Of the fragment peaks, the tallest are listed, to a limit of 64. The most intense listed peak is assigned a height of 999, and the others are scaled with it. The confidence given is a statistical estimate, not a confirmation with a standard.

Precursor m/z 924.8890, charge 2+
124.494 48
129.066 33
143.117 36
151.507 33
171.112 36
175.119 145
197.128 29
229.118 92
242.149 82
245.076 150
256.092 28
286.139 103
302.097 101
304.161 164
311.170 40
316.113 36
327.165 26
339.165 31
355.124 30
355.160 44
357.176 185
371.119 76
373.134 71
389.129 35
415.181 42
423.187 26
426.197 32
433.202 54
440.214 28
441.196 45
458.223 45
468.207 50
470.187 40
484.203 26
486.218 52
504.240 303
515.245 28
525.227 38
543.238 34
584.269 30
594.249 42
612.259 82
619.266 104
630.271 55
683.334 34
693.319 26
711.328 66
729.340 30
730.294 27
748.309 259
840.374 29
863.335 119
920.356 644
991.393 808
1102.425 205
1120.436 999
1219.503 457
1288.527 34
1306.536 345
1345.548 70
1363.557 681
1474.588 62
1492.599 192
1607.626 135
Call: AGLDEGSVEAGDEDAEER
Probability correct: 99%
PTMs: none
Theoretical neutral mass: 1847.7657 Da
Precursor error: -1.2 ppm
Measured neutral mass: 1847.763 Da
Specificity: one end was not made by the enzyme
Residues whose order the peaks leave open: A1-G2
Matched peaks: {"129.066": "b2", "143.117": "internal GL-CO", "171.112": "internal GL", "175.119": "y1", "229.118": "internal LD", "242.149": "b3", "245.076": "internal DE", "286.139": "internal GLD", "302.097": "internal DEG", "304.161": "y2", "316.113": "internal EDA", "339.165": "b4-H2O", "357.176": "b4", "373.134": "internal EAGD", "389.129": "internal DEGS", "415.181": "internal GLDE", "433.202": "y3", "458.223": "a5", "468.207": "b5-H2O", "486.218": "b5", "504.240": "y4", "515.245": "a6", "525.227": "b6-H2O", "543.238": "b6", "612.259": "b7-H2O", "619.266": "y5", "630.271": "b7", "711.328": "b8-H2O", "729.340": "b8", "730.294": "y6-H2O", "748.309": "y6", "840.374": "b9-H2O", "863.335": "y7", "920.356": "y8", "991.393": "y9", "1102.425": "y10-H2O", "1120.436": "y10", "1219.503": "y11", "1288.527": "y12-H2O", "1306.536": "y12", "1363.557": "y13", "1474.588": "y14-H2O", "1492.599": "y14", "1607.626": "y15"}

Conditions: This one is from Marchantia polymorpha. Enzyme used for proteolysis: trypsin. MS2 spectra: HCD, acquired on Orbitrap Exploris 480.